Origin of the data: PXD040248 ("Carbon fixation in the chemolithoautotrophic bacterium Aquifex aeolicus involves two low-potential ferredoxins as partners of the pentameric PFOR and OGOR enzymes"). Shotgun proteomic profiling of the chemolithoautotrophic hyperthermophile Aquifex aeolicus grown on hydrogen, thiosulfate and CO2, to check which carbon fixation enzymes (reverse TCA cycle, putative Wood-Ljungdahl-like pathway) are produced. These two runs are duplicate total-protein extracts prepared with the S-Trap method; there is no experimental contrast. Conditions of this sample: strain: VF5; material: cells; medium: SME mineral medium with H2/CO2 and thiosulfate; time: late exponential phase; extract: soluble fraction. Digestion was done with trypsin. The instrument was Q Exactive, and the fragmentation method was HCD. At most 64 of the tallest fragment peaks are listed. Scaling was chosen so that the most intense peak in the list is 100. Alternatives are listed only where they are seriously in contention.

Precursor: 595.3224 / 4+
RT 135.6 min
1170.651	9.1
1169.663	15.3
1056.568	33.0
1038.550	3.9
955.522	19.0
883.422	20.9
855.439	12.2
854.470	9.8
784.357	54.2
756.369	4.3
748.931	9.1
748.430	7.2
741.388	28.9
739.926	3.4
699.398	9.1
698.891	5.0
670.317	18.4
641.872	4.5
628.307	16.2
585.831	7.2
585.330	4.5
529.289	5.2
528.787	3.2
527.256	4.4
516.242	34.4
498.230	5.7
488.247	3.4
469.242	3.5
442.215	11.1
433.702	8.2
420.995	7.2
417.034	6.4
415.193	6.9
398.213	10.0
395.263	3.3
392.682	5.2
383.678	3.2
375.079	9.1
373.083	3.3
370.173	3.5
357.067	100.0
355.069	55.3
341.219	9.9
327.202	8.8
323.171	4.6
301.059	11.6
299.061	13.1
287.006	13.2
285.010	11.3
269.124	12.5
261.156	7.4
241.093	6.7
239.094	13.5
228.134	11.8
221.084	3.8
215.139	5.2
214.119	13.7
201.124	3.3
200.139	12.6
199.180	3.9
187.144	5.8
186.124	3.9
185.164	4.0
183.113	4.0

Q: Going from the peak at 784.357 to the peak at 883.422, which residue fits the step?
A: The distance between the peaks is 99.065, which fits the residue mass of valine (V), 99.068.

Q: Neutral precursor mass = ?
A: First m/z − 1.00728, then × 4: 2377.260 Da.

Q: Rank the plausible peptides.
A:
  REETPGNVVNLLTTILTEHGGK (99%)

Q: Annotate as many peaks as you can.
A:
- y2-18, 186.124
- int. LT-28, 187.144
- int. NL-28, 200.139
- int. NV, 214.119
- int. LT, 215.139
- int. NL, 228.134
- y3, 261.156
- b2-17, 269.124
- int. VNL, 327.202
- int. NLL, 341.219
- int. TPGN, 370.173
- b7-18^2, 383.678
- b7^2, 392.682
- y4, 398.213
- b3, 415.193
- b8-17^2, 433.702
- b8^2, 442.215
- a4, 488.247
- b4-18, 498.230
- b4, 516.242
- y5, 527.256
- y10^2, 528.787
- y11^2, 585.330
- y6, 628.307
- y12^2, 641.872
- b6, 670.317
- y13^2, 698.891
- y7, 741.388
- y14^2, 748.430
- y14^2+i, 748.931
- b7, 784.357
- y8, 854.470
- b8, 883.422
- y9, 955.522
- y10-18, 1038.550
- y10, 1056.568
- y11, 1169.663

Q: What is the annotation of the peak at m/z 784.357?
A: The m/z 784.357 peak is b7, meaning the first 7 residues (REETPGN), charge 1+.

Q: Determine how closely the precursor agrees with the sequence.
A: The calculated m/z is 595.3223, so the error is +0.1 ppm.

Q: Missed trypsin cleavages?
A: Missed sites: 1, after R1.

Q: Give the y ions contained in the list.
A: y3, y4, y5, y6, y7, y8, y9, y10, y11, y12, y13 and y14.